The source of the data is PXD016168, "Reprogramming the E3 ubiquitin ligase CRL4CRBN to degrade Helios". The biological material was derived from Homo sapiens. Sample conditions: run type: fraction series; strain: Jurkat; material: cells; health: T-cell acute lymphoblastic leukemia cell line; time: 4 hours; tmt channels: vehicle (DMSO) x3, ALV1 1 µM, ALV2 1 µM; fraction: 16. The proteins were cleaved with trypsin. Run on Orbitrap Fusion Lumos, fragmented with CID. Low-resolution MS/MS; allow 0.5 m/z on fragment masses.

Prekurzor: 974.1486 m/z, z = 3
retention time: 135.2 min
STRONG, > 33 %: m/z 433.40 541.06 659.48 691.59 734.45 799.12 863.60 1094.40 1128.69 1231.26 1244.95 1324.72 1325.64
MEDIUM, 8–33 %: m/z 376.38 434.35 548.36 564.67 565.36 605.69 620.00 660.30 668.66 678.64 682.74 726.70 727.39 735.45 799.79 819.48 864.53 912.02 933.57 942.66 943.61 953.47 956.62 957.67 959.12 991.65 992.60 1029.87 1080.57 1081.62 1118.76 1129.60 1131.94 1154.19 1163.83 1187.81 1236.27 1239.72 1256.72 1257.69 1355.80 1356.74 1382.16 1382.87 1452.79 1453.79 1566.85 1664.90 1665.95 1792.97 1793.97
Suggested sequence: (+229.16)-TQTVC(+57.02)NFT(+27.99)DGALVQHQEWDGK(+229.16)
Posterior probability: 85%
Calculated monoisotopic mass: 2919.4227 Da; Precursor mass error: +0.4 ppm; Intensity explained: 70%; Cleavages seen: 16 of 20; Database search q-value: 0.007
Assignments: 376.38 y1 | 433.40 y2 | 434.35 y2 iso1 | 541.06 b7(2+) | 548.36 y3 | 659.48 b4 | 660.30 b4 iso1 | 678.64 y9(2+) | 691.59 b10(2+) | 734.45 y4 | 735.45 y4 iso1 | 799.12 y12(2+) | 819.48 b5 | 863.60 y5 | 864.53 y5 iso1 | 912.02 y14-H2O(2+) | 933.57 b6 | 956.62 b15-H2O(2+) | 991.65 y6 | 992.60 y6 iso1 | 1029.87 b16(2+) | 1080.57 b7 | 1094.40 b17(2+) | 1128.69 y7 | 1129.60 y7 iso1 | 1131.94 y17(2+) | 1239.72 y8-NH3 | 1244.95 b19(2+) | 1256.72 y8 | 1257.69 y8 iso1 | 1324.72 b9 | 1325.64 b9 iso1 | 1355.80 y9 | 1452.79 b11 | 1664.90 b13 | 1665.95 b13 iso1 | 1792.97 b14